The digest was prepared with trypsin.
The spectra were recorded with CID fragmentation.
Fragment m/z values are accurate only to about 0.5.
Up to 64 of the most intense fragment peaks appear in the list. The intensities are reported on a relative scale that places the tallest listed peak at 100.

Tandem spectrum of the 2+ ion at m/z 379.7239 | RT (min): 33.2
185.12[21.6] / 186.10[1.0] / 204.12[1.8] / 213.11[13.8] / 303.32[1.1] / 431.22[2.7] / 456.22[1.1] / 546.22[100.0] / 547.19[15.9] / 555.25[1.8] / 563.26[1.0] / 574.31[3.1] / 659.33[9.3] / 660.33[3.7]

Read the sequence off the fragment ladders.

Precursor m/z 379.7239 at 2+ works out to 757.433 Da neutral mass.

y series from the C-terminal end, starting value H2O + H+ (19.018):
y2 204.12: +185.10 = a gap that could be A + N, or G + K/Q
y4 431.22: +227.10 = a gap that could be A + R, or K/Q + V, or L/I + N
y5 546.22: +115.00 = D
y6 659.33: +113.11 = L/I
Between the last y ion and the whole peptide (MH+): 99.11 = V

Reading the b ions from the N-terminus, with a proton (1.007) as the start:
b2 213.11: +212.10 = a gap that could be D + P, or L/I + V
b4 456.22: +243.11 = a gap that could be D + K/Q, or E + N, or G + W, or R + S
b5 555.25: +99.03 = V
MH+ minus water minus the last b ion: 185.18 = a gap that could be A + N, or G + K/Q

b 456.22 plus y 431.22 differs from the neutral mass plus two protons by 127.99 = K/Q

Partial sequence: VLD(K/Q)V[185.10]. Any L could be I.

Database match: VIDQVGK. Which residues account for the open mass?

Gap 185.10 -> GK (185.116)
Its calculated mass is 757.433 Da, and the precursor gives 757.433.

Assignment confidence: 99%
Labelled peaks: 204.12: y2, 431.22: y4, 546.22: y5, 659.33: y6, 213.11: b2, 456.22: b4, 555.25: b5, 185.12: a2, 547.19: y5 isotope, 660.33: y6 isotope